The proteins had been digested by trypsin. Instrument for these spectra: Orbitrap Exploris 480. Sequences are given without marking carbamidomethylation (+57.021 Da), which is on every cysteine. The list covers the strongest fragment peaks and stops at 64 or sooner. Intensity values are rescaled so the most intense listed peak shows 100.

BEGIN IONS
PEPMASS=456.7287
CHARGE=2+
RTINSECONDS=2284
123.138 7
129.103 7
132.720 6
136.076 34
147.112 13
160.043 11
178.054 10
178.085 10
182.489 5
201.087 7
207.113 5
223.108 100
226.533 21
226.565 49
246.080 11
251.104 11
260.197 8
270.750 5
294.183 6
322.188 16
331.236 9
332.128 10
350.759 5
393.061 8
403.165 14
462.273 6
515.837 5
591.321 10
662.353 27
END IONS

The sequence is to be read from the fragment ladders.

A precursor at m/z 456.7287 with charge 2+ means a neutral mass of 911.443 Da.

y ions: C-terminus first, starting mass water plus a proton (19.018):
y1 147.112: +128.094 = K
y2 260.197: +113.085 = L/I
y3 331.236: +71.039 = A
y4 462.273: +131.037 = M
y5 591.321: +129.048 = E
y6 662.353: +71.032 = A
The whole peptide (MH+) lies 250.10 above the last y ion, matching tentatively S + Y, order unknown

So far the sequence reads <250.10>AEMALK, with masses in place of the unread parts. Read L as L or I.

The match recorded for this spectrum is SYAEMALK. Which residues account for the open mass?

- SY: calculated 250.095, observed 250.10
Peptide mass: 911.442 Da (calculated).

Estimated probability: 99%
Peaks accounted for: [(223.11, "a2"), (136.08, "immonium Y"), (662.35, "y6"), (403.17, "internal AEMA"), (147.11, "y1"), (251.10, "b2"), (332.13, "internal AEM"), (591.32, "y5"), (331.24, "y3"), (260.20, "y2"), (129.10, "y1-H2O"), (201.09, "internal AE"), (462.27, "y4")]